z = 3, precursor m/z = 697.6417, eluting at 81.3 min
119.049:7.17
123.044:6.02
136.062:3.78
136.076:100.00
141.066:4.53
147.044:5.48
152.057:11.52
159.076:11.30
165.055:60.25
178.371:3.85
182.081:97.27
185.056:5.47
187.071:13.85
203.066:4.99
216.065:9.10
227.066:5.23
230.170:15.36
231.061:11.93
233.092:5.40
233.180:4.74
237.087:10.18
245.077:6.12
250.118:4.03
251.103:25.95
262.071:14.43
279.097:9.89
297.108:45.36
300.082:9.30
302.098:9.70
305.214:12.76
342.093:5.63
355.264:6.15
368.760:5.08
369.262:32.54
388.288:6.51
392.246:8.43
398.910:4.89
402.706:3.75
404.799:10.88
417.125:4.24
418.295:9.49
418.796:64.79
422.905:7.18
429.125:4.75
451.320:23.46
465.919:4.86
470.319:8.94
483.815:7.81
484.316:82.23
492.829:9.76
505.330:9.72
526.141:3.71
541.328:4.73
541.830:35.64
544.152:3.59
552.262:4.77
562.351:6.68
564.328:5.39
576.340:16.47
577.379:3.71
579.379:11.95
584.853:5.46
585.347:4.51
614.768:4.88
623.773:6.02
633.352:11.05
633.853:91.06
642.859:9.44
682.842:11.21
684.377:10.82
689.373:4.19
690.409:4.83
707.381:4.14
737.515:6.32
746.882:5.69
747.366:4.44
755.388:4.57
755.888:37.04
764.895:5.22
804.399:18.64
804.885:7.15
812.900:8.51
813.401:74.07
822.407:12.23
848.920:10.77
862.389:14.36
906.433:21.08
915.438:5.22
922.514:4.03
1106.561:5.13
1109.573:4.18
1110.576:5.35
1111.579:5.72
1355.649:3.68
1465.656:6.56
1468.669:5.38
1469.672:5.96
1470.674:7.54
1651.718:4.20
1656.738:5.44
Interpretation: [+304.2071]-K[+304.2071]VMDS[+79.9663]DEDDADY
Reliability: 0.99
Alternative assignments: nothing close
PTMs: a TMTpro tag on the N-terminus, a TMTpro tag on K1 and phosphorylation on S5
Formula: C72[13C]14H134N15[15N]4O36PS
Calculated mass: 2089.9048 Da
Intensity explained: 59%
Bonds covered: 10 of 11
What each peak is: 136.076 immonium Y | 159.076 internal DA-CO | 182.081 y(1) | 187.071 internal DA | 203.066 internal DD-CO | 227.066 internal DE-H2O | 231.061 internal DD | 245.077 internal DE | 279.097 y(2)-H2O | 297.108 y(2) | 302.098 internal DDA | 305.214 intact tag | 369.262 b(1)²⁺ | 417.125 internal DDAD | 418.796 b(2)²⁺ | 484.316 b(3)²⁺ | 541.830 b(4)²⁺ | 576.340 b(5)-H3PO4²⁺ | 633.853 b(6)-H3PO4²⁺ | 682.842 b(6)²⁺ | 737.515 b(1) | 747.366 b(7)²⁺ | 755.888 b(8)-H3PO4²⁺ | 804.885 b(8)²⁺ | 813.401 b(9)-H3PO4²⁺ | 848.920 b(10)-H3PO4²⁺ | 862.389 b(9)²⁺ | 906.433 b(11)-H3PO4²⁺

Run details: Sample species: Mus musculus. Conditions of this sample: material: pancreas tissue; extract: phosphopeptide enrichment (Fe-NTA). Digestion enzyme: trypsin. The fragmentation method was HCD, and the measurements were made on Orbitrap Fusion Lumos.